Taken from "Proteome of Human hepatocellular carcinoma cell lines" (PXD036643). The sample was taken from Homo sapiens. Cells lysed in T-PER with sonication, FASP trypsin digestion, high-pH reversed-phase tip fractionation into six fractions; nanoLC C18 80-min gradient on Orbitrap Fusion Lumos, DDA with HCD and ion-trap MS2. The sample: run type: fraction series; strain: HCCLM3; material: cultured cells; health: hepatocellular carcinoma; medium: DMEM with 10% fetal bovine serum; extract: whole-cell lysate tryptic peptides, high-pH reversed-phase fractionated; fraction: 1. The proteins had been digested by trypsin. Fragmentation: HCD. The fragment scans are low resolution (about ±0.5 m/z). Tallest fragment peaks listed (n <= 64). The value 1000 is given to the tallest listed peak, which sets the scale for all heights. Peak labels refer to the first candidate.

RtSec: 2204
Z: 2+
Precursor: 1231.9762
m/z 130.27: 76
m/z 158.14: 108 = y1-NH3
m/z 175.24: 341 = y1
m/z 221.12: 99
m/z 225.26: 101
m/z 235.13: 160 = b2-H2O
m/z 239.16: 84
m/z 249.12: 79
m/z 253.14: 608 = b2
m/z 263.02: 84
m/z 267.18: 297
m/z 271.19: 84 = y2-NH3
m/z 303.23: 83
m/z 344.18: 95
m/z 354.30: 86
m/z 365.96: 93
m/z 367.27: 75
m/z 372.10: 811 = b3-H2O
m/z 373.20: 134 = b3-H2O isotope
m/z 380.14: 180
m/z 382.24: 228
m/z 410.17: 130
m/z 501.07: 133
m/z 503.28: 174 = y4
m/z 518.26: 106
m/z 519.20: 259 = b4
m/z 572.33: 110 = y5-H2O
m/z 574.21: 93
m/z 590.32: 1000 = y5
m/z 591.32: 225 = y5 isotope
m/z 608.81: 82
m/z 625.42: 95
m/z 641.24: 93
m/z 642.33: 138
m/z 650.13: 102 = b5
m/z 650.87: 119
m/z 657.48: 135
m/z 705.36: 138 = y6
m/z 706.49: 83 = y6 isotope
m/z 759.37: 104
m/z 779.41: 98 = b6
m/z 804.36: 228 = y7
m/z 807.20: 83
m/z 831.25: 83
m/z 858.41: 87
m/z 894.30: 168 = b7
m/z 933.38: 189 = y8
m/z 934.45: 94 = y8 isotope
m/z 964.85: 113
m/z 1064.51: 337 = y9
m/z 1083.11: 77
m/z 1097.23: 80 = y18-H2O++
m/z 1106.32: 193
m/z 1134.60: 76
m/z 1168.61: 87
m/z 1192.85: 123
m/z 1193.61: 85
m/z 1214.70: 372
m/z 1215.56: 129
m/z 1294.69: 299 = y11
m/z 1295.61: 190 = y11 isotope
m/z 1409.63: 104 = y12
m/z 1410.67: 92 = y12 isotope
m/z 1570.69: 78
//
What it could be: {"HDHEMEDC[+57.0215]DTEMEVDSSQLR": "99%"}
Modified residues: carbamidomethylation on C8
Formula: C95H147N29O42S3
Precursor error: -1.7 ppm
Explained intensity: 58%
Backbone bonds with an ion: 14 of 19
Protein match: Ran-binding protein 9 (RANBP9, Q96S59)
Location: 587-606
Organism: Homo sapiens
Precursor neutral mass: 2461.938 Da
Stretches of unproven order: H1-D2, H3-E4, T10-E11, S17-L19